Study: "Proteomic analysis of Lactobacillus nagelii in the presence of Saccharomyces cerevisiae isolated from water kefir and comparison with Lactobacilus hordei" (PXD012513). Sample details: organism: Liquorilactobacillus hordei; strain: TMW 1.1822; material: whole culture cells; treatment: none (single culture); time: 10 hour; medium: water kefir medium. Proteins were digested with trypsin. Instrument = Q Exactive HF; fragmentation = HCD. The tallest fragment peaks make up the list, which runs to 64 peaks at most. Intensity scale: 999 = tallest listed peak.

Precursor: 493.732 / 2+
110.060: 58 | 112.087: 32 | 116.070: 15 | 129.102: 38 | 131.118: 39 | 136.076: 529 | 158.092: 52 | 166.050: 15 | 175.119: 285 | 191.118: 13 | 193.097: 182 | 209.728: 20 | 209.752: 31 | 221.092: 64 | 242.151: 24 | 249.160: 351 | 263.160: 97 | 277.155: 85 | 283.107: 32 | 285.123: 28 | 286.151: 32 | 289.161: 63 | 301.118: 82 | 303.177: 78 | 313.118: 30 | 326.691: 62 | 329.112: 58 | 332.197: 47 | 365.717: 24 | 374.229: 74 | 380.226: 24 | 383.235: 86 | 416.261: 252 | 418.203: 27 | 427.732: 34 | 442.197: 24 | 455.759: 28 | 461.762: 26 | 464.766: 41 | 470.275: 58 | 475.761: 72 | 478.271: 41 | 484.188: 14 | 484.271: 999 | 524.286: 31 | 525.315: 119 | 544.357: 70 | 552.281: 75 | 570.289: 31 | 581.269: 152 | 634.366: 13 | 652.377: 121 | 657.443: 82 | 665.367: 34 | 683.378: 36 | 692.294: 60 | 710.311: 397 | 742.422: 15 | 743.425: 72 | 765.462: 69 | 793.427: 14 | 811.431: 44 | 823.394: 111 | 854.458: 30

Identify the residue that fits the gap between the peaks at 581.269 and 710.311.
Delta = 129.042; match: glutamate (E) (residue mass 129.043).

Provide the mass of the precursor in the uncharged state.
In daltons, 985.449, from (m/z − 1.00728) × 2.

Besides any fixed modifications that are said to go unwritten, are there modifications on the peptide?
Negative.

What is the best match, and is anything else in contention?
YLEYENR (99%)

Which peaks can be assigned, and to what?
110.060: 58 [?] | 112.087: 32 [Imm-R-17] | 116.070: 15 [?] | 129.102: 38 [?] | 131.118: 39 [?] | 136.076: 529 [Imm-Y] | 158.092: 52 [y1-17] | 166.050: 15 [?] | 175.119: 285 [y1] | 191.118: 13 [?] | 193.097: 182 [?] | 209.728: 20 [?] | 209.752: 31 [?] | 221.092: 64 [?] | 242.151: 24 [?] | 249.160: 351 [a2] | 263.160: 97 [?] | 277.155: 85 [b2] | 283.107: 32 [?] | 285.123: 28 [?] | 286.151: 32 [?] | 289.161: 63 [y2] | 301.118: 82 [?] | 303.177: 78 [?] | 313.118: 30 [?] | 326.691: 62 [?] | 329.112: 58 [?] | 332.197: 47 [?] | 365.717: 24 [?] | 374.229: 74 [?] | 380.226: 24 [?] | 383.235: 86 [?] | 416.261: 252 [?] | 418.203: 27 [y3] | 427.732: 34 [?] | 442.197: 24 [?] | 455.759: 28 [?] | 461.762: 26 [?] | 464.766: 41 [?] | 470.275: 58 [?] | 475.761: 72 [?] | 478.271: 41 [?] | 484.188: 14 [?] | 484.271: 999 [?] | 524.286: 31 [?] | 525.315: 119 [?] | 544.357: 70 [?] | 552.281: 75 [?] | 570.289: 31 [?] | 581.269: 152 [y4] | 634.366: 13 [?] | 652.377: 121 [?] | 657.443: 82 [?] | 665.367: 34 [?] | 683.378: 36 [?] | 692.294: 60 [y5-18] | 710.311: 397 [y5] | 742.422: 15 [?] | 743.425: 72 [?] | 765.462: 69 [?] | 793.427: 14 [?] | 811.431: 44 [?] | 823.394: 111 [y6] | 854.458: 30 [?]

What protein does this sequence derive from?
Glycosyltransferase (BSQ49_05265, A0A3Q8CK70, Liquorilactobacillus hordei), residues 195 to 201.

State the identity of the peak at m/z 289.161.
Peak m/z 289.161 -> y2: the last 2 residues (NR), charge 1+.